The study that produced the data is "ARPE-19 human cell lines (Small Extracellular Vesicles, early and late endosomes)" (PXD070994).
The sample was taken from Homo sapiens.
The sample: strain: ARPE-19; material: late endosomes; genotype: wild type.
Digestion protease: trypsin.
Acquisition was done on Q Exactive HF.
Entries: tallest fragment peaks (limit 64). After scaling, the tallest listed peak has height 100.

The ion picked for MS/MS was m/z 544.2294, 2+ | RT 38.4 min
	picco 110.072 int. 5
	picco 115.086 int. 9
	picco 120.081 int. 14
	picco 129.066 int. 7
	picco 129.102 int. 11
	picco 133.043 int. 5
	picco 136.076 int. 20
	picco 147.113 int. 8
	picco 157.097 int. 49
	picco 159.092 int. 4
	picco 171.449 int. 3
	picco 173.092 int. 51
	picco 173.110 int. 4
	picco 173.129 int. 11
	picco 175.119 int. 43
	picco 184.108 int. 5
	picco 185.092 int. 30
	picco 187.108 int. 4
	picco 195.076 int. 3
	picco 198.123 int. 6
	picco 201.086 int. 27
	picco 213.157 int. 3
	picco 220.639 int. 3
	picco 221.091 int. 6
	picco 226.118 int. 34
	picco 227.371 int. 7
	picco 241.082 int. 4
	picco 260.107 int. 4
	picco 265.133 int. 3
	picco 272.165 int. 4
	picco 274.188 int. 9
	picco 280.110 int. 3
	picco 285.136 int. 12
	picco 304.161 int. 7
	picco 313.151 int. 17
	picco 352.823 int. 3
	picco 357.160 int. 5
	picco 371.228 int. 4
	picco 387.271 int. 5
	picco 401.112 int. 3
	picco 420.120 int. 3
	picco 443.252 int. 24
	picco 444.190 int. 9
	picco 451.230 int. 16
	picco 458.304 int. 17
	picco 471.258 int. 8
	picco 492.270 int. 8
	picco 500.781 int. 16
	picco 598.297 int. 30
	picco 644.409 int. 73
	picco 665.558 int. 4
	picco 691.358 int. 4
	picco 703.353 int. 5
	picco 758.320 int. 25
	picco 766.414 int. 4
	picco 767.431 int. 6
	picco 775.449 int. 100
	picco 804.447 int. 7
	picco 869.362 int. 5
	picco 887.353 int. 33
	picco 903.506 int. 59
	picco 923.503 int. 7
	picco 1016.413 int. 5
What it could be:
#1 AEEC(cam)FFER [99%]
Mods: carbamidomethylation on C4
Chemical formula: C47H66N12O16S
Theoretical neutral mass: 1086.4440 Da
Precursor error: +0.2 ppm
Share of listed intensity explained: 26%
Bonds covered: 7 of 7
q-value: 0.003
Organism: Homo sapiens
Measured neutral mass: 1086.444 Da
Specificity: one end was not made by the enzyme
Residues whose order the peaks leave open: none
Peak identities: 175.12 -> y1, 304.16 -> y2, 451.23 -> y3, 598.30 -> y4, 758.32 -> y5, 444.19 -> y6(2+), 1016.41 -> y7, 201.09 -> b2, 869.36 -> y6-H2O, 173.09 -> a2, 120.08 -> F immonium, 133.04 -> C(cam) immonium